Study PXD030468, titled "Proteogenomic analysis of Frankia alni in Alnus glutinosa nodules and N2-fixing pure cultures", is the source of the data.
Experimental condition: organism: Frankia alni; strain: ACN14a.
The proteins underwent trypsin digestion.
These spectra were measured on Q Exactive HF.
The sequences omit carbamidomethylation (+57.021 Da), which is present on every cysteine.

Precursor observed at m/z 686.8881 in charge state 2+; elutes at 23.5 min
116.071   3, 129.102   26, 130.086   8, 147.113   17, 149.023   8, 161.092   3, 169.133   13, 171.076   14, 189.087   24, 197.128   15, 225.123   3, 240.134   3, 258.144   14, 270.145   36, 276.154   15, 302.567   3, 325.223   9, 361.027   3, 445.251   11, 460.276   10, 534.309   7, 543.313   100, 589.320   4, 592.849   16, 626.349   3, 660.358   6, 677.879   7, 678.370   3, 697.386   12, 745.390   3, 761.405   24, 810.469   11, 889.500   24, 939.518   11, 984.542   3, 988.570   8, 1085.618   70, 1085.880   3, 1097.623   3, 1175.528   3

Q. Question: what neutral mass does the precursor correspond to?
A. Neutral mass: 1371.762 Da; formula: (m/z − 1.00728) × 2.

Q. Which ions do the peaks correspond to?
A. 129.102 [y1-H2O], 130.086 [y1-NH3], 147.113 [y1], 161.092 [a2], 169.133 [internal-VP-CO], 171.076 [b2-H2O], 189.087 [b2], 197.128 [internal-VP], 258.144 [y2-H2O], 270.145 [b3-H2O], 276.154 [y2], 325.223 [internal-PVK], 445.251 [y8++], 460.276 [y4], 534.309 [y10-H2O++], 543.313 [y10++], 589.320 [y5], 592.849 [y11++], 626.349 [internal-PVKTAE], 660.358 [y6], 677.879 [prec-H2O++], 678.370 [prec-NH3++], 761.405 [y7], 889.500 [y8], 984.542 [b10], 988.570 [y9], 1085.618 [y10], 1097.623 [b11]

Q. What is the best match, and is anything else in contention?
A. STVPVKTAEAIEK [secure]

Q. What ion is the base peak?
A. m/z 543.313 = y10++; the last 10 residues (PVKTAEAIEK), charge 2+.

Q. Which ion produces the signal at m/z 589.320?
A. Ion: y5. m/z: 589.320. Corresponds to the last 5 residues (EAIEK), charge 1+.